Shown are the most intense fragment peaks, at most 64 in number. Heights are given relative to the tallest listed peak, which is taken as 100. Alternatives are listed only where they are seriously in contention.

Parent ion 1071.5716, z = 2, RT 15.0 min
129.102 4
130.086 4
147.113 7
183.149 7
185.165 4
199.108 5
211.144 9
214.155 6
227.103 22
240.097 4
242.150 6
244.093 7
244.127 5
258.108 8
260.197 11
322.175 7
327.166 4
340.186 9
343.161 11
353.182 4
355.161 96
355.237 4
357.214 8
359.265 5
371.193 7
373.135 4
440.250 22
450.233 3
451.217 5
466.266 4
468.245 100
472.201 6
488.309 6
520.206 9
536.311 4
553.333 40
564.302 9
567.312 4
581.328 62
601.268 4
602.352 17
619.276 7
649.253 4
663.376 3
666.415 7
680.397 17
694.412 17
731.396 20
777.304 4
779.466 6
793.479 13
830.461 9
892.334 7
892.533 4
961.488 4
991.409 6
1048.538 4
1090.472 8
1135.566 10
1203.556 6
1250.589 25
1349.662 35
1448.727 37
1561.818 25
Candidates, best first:
  IPEQIIVVDSSMVENEVIK (confidence 0.99)
Elemental formula: C94H160N22O32S | Calculated mass: 2141.1290 Da | Error: -0.2 ppm | Stretches of unproven order: I1-P2, S11-M12
Peaks accounted for: 129.10 y1-H2O; 130.09 y1-NH3; 147.11 y1; 183.15 a2; 199.11 internal PE-CO; 211.14 b2; 214.16 internal QI-CO; 227.10 internal PE; 240.10 internal EQ-H2O; 242.15 internal QI; 244.09 internal EN; 258.11 internal EQ; 260.20 y2; 322.18 b3-H2O; 340.19 b3; 343.16 internal VEN; 353.18 internal EQI-H2O; 355.16 internal PEQ; 355.24 internal QII; 359.27 y3; 371.19 internal EQI; 373.14 internal ENE; 440.25 a4; 450.23 b4-H2O; 451.22 b4-NH3; 468.25 b4; 472.20 internal VENE; 488.31 y4; 553.33 a5; 564.30 b5-NH3; 581.33 b5; 602.35 y5; 666.42 a6; 680.40 internal PEQIIV; 694.41 b6; 731.40 y6; 793.48 b7; 830.46 y7; 1048.54 y9; 1135.57 y10; 1250.59 y11; 1349.66 y12; 1448.73 y13; 1561.82 y14

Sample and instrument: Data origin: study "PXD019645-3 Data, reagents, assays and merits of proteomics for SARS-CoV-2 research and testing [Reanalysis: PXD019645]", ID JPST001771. Conditions of this sample: material: cells. Proteolysis was carried out with trypsin. The mass spectrometer used for acquisition was Orbitrap Fusion Lumos.